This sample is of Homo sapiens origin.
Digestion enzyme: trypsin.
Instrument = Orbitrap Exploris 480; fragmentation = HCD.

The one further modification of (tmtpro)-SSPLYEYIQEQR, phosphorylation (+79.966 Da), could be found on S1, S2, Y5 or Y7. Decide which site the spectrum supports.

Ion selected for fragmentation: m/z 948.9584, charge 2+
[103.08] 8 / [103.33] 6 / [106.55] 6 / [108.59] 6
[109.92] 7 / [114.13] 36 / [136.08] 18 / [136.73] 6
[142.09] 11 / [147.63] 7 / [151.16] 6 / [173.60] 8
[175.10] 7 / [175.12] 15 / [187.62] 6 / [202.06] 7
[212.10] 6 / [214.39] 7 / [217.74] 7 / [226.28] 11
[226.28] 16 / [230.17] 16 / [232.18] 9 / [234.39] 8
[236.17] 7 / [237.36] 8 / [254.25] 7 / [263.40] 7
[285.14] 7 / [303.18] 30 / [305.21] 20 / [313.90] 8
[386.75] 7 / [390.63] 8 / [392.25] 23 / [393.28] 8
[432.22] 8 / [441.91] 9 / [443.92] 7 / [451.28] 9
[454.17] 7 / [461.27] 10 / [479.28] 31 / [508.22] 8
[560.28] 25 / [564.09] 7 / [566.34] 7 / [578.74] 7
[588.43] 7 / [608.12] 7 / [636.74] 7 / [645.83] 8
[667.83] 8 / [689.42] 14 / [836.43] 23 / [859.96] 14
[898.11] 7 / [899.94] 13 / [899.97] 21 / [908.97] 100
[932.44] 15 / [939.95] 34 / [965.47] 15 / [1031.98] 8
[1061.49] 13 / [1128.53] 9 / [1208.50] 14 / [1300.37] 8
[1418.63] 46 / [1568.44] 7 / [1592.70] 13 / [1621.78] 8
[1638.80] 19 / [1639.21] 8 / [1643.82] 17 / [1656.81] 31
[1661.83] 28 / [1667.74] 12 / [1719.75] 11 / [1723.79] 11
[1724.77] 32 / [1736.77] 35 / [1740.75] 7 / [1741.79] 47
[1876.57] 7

Judged by y6 at 836.43, b5 at 932.44 and y7 at 965.47, the fit is to Y5 and not to Y7. The observation of b2 at 479.28, b4 at 689.42 and y10 at 1418.63 is consistent with Y5 and inconsistent with S2. A fit to b1 at 392.25, b2 at 479.28 and y10 at 1418.63 is obtained with Y5 and not with S1. Result: site Y5, (tmtpro)-SSPLY(ph)EYIQEQR.

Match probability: 99%
Explained peaks: immonium Y 136.08, y1 175.12, y2 303.18, whole tag 305.21, b1 392.25, y3 432.22, a2 451.28, internal PLY(ph) 454.17, b2-H2O 461.27, b2 479.28, y4 560.28, b4 689.42, y6 836.43, prec-H3PO4++ 899.97, b5 932.44, prec-H2O++ 939.95, y7 965.47, b6 1061.49, y8 1208.50, y10 1418.63